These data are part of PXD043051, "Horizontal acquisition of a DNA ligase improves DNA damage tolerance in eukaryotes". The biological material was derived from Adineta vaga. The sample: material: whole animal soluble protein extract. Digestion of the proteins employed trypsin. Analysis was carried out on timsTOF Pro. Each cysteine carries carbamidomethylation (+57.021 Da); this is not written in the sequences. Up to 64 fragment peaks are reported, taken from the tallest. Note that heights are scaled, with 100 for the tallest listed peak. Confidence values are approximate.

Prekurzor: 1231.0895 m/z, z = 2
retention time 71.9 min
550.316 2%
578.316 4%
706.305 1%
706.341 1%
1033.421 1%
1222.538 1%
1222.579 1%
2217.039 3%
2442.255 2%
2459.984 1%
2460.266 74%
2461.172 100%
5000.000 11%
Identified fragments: 1033.421 is y9; 2217.039 is y20; 578.316 is b5; 550.316 is a5; 1222.579 is parent-NH3^2; 2461.172 is parent
Ranking:
  MLPHVPGVQMQPIPDDAMDVDR - low, 60%
Observed mass: 2460.164 Da